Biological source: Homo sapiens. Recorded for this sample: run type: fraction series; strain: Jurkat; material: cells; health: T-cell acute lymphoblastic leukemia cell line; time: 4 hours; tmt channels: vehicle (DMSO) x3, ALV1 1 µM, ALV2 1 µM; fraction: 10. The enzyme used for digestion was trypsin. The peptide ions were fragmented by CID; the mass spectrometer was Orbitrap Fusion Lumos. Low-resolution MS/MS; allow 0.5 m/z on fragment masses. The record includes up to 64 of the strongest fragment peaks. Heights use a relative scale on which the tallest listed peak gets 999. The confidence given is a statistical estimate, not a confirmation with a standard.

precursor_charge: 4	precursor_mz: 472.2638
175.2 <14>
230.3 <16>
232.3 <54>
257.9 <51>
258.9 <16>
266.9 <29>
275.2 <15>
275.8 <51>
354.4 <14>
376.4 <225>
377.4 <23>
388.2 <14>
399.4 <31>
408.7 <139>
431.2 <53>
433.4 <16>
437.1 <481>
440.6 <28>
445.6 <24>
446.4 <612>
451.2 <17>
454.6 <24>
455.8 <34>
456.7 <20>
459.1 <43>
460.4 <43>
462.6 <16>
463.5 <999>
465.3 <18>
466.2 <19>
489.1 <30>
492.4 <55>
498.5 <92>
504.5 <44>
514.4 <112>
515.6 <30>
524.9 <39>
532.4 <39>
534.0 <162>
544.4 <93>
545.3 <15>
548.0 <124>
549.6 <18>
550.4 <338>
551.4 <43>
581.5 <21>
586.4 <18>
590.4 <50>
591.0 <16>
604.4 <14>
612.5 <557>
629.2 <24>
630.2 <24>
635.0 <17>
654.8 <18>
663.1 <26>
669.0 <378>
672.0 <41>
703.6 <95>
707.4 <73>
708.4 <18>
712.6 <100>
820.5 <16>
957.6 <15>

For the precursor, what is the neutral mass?
Evaluating 4 × (m/z − 1.00728) gives 1885.026 Da.

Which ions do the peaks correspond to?
  463.5 y2
  446.4 b8^3+
  612.5 b7^2+
  669.0 b8^2+
  550.4 y3
  376.4 y1
  534.0 y7^2+
  408.7 b7^3+
  548.0 b6^2+
  712.6 b9^2+
  703.6 b9-H2O^2+
  544.4 b2
  498.5 b10-H2O^3+
  707.4 b3
  232.3 y2^2+
  275.8 y3^2+
  590.4 y8^2+
  551.4 y3 isotope
  672.0 y9^2+
  524.9 y7-H2O^2+
  532.4 y3-H2O
  377.4 y1 isotope
  581.5 y8-H2O^2+
  708.4 b3 isotope
  545.3 b2 isotope
  957.6 b5

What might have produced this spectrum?
(tmt)-WQYLHHELSSK(tmt)
Match confidence: near certain

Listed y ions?
y1, y2, y3, y7, y8 and y9.

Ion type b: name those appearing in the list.
b2, b3, b5, b6, b7, b8 and b9.